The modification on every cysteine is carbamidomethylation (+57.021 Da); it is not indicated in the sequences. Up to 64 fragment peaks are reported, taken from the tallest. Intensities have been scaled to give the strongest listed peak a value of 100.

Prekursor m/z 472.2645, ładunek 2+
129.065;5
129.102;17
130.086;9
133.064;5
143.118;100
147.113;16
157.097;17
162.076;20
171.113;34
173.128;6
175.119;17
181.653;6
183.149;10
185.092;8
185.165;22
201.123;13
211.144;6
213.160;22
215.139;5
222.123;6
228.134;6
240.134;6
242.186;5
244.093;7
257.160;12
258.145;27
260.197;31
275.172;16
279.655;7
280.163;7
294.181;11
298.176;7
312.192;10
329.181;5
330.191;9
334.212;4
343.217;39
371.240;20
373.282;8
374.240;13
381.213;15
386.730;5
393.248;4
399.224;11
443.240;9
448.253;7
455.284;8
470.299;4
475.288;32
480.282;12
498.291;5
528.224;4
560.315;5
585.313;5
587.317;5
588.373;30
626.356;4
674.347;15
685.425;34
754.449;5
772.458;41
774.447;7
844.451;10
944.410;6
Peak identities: 175.119 (y1 +R), 371.240 (y3 +PV), 587.317 (y5 +TD), 674.347 (y6 +S), 844.451 (y8 +GI), 157.097 (b2 +VG), 257.160 (y2-NH3), 129.102 (a2), 242.186 (a3)
Assignment: VGISTDPVR - probable, 90%
Mods: none
Precursor error: +1.1 ppm
Explained intensity: 13%
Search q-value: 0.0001
Stretches of unproven order: T5-D6, P7-V8
Likely also present: AVSPLTVQK/2 at m/z 471.78, with 147.113 (y1), 171.113 (b2), 258.145 (b3), 275.172 (y2), 374.240 (y3), 475.288 (y4), 588.373 (y5), 685.425 (y6), 772.458 (y7)

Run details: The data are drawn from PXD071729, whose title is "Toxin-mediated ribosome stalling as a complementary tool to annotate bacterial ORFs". The sample derives from Mycobacterium tuberculosis H37Rv. The proteins were cleaved with trypsin. Instrument = Orbitrap Eclipse.